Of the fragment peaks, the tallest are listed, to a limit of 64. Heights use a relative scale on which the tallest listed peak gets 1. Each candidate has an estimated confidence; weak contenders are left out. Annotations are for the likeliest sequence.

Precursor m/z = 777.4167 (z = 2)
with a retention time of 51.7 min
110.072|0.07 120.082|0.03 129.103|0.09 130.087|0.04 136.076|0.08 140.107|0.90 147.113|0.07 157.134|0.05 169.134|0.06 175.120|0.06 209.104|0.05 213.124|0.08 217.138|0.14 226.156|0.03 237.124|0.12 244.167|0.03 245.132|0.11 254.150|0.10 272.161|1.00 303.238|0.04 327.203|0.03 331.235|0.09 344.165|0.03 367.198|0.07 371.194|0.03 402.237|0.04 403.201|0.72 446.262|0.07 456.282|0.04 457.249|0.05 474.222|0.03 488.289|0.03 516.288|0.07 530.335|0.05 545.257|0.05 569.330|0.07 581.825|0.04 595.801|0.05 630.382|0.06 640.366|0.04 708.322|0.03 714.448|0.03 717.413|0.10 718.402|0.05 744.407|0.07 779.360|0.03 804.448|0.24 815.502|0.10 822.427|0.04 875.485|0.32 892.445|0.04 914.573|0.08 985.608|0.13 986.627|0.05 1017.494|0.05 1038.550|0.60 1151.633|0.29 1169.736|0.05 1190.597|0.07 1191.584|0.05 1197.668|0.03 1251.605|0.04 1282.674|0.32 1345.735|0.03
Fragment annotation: y1 147.113; y3 331.235; y4 446.262; y5 630.382; y6 717.413; y7 804.448; y8 875.485; y9 1038.550; y10 1151.633; y11 1282.674; b2 272.161; b3 403.201; b4 516.288; y1-H2O 129.103; y1-NH3 130.087; b2-H2O 254.150; a2 244.167; a4 488.289; internal-MI-CO 217.138; internal-MI 245.132; internal-K(prop)DA 371.194; internal-SSK(prop)D 474.222; imm. Y 136.076
Rank 1: SK(prop)MIYASSK(prop)DAIK
Estimated confidence: 90%
Other possibilities: none
Elemental formula: C69H116N16O22S | Precursor mass error: +1.1 ppm | Backbone bonds with an ion: 10 of 12 | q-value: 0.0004 | Measured neutral mass: 1552.819 Da | Residues whose order the peaks leave open: S1-K2, A11-I12

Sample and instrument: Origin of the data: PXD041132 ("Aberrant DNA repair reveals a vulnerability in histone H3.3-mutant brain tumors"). Taxon: Homo sapiens. Recorded for this sample: strain: U2OS; material: cells (histone gel bands from total extract). Protein digestion was performed with trypsin. The fragmentation method was HCD, and the measurements were made on Q Exactive HF.